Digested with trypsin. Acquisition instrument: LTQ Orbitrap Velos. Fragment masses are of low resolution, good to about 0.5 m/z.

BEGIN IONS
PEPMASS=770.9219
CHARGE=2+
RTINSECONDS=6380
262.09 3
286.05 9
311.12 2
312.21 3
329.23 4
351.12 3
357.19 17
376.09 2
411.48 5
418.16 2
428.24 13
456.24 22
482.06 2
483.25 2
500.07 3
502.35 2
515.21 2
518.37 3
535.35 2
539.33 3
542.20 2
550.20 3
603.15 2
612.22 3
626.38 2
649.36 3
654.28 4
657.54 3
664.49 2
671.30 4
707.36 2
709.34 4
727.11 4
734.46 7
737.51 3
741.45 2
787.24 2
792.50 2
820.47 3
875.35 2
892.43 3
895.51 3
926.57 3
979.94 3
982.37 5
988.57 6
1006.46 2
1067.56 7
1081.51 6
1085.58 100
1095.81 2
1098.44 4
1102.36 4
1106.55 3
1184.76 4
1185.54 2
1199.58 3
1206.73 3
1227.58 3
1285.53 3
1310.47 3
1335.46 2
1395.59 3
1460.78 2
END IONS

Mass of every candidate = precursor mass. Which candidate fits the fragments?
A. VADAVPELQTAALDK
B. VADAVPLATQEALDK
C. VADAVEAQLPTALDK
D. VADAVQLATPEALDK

Candidate B, VADAVPLATQEALDK. b and y ions with a match: 8 for A, 10 for B, 7 for C and 7 for D.

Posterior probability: 99%
Labelled peaks: 1085.58 -> y(10), 456.24 -> b(5), 357.19 -> b(4), 428.24 -> a(5) or y(4)-H2O, 286.05 -> b(3), 988.57 -> y(9), 329.23 -> a(4), 1184.76 -> y(11), 262.09 -> y(2), 820.47 -> b(9)-H2O, 737.51 -> b(8), 535.35 -> b(6)-H2O